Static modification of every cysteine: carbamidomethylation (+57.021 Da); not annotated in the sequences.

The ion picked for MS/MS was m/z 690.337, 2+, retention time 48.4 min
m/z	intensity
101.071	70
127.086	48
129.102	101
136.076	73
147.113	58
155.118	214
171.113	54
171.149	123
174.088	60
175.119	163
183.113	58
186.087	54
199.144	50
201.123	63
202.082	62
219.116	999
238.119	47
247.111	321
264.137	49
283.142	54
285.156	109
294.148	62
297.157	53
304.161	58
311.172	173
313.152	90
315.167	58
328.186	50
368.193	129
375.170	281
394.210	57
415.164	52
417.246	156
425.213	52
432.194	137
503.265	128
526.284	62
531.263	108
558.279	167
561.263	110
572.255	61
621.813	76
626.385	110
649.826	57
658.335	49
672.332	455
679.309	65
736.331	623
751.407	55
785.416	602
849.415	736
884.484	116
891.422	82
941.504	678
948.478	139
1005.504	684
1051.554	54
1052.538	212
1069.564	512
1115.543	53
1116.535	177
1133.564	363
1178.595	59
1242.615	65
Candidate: M(ox)VQGVLGM(ox)DIER (99%)
Modifications: oxidation on M1 and oxidation on M8
Explained intensity: 78%
Bond coverage: 9 of 11
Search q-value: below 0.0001
Source protein: DNA-binding protein SMUBP-2 (KIW84_063217, A0A9D4WAK4)
Measured neutral mass: 1378.659 Da
Peaks accounted for:
101.071	70	Imm-Q
127.086	48	unassigned
129.102	101	unassigned
136.076	73	unassigned
147.113	58	unassigned
155.118	214	unassigned
171.113	54	internal LG
171.149	123	unassigned
174.088	60	unassigned
175.119	163	y(1)
183.113	58	b(2)-CH4SO
186.087	54	internal QG
199.144	50	unassigned
201.123	63	unassigned
202.082	62	unassigned
219.116	999	a(2)
238.119	47	unassigned
247.111	321	b(2)
264.137	49	unassigned
283.142	54	unassigned
285.156	109	internal VQG
294.148	62	unassigned
297.157	53	unassigned
304.161	58	y(2)
311.172	173	b(3)-CH4SO
313.152	90	unassigned
315.167	58	unassigned
328.186	50	unassigned
368.193	129	b(4)-CH4SO
375.170	281	b(3)
394.210	57	unassigned
415.164	52	b(4)-NH3
417.246	156	y(3)
425.213	52	y(7)^2+
432.194	137	b(4)
503.265	128	a(5)
526.284	62	unassigned
531.263	108	b(5)
558.279	167	y(10)-H2O^2+
561.263	110	unassigned
572.255	61	unassigned
621.813	76	unassigned
626.385	110	unassigned
649.826	57	unassigned
658.335	49	precursor-CH4SO^2+
672.332	455	y(6)-CH4SO
679.309	65	y(5)
736.331	623	y(6)
751.407	55	unassigned
785.416	602	y(7)-CH4SO
849.415	736	y(7)
884.484	116	y(8)-CH4SO
891.422	82	unassigned
941.504	678	y(9)-CH4SO
948.478	139	y(8)
1005.504	684	y(9)
1051.554	54	unassigned
1052.538	212	unassigned
1069.564	512	y(10)-CH4SO
1115.543	53	y(10)-H2O
1116.535	177	y(10)-NH3
1133.564	363	y(10)
1178.595	59	unassigned
1242.615	65	unassigned

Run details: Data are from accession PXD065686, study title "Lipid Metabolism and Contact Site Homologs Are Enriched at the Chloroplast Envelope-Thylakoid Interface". Taxon: Lathyrus oleraceus. Conditions of this sample: material: chloroplast membrane fraction; extract: sucrose gradient membrane fraction, in-gel tryptic digest. Proteins were cut into peptides with trypsin. Spectrometer: Orbitrap Eclipse.